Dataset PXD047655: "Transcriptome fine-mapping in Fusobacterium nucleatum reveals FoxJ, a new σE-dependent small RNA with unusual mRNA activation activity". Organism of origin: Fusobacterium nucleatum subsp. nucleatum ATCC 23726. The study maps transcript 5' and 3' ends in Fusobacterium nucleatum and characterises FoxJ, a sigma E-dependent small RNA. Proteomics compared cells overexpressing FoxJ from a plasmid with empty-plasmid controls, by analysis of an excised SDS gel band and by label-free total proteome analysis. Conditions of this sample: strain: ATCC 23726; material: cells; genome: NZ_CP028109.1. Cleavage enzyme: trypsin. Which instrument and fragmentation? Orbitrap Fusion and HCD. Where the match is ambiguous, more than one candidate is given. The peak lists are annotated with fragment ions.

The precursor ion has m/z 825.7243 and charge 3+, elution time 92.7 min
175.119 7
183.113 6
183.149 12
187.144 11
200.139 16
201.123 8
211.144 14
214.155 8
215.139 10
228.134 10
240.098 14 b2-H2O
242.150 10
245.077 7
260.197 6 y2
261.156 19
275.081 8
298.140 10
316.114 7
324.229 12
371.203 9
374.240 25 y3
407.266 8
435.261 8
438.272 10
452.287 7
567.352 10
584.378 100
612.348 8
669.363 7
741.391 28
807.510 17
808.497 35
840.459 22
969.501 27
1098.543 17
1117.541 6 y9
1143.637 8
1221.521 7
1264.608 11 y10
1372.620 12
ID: EQYDEALAYKFELENEENIK (confidence 0.60)
Neutral mass: 2474.151 Da
Probably mixed in: RVDQIEVEEC[Carbamidomethyl]NLF/2 at m/z 825.89, with b3 371.203, b5 612.348, b6 741.391, b7 840.459, b8 969.501, b9 1098.543, b11 1372.620